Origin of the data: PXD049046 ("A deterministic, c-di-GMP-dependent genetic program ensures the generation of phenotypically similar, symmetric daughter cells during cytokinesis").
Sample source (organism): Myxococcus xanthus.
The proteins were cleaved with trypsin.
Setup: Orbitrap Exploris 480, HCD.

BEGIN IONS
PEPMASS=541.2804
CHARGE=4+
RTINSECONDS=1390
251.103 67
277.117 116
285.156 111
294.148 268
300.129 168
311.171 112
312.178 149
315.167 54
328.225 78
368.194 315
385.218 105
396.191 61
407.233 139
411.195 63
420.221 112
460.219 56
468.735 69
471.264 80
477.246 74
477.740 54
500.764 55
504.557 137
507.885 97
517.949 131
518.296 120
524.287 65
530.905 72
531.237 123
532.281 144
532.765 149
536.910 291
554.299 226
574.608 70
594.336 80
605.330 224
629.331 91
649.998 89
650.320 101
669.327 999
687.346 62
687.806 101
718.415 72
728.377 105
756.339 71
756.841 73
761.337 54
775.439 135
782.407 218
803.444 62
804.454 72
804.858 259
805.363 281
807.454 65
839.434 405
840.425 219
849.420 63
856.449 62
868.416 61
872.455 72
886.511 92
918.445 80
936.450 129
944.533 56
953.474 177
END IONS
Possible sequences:
1) LTLLLPHGYEGQGPEHSSAR	0.50
Measured neutral mass: 2161.092 Da
Identified fragments: {"y15³⁺": 536.910, "y15²⁺ M+1": 805.363, "y15²⁺": 804.858, "y14³⁺": 504.557, "y4": 420.221, "y13²⁺": 687.806, "y18³⁺": 649.998, "b3": 328.225, "y14²⁺ M+1": 756.841, "y14²⁺": 756.339, "y16³⁺": 574.608}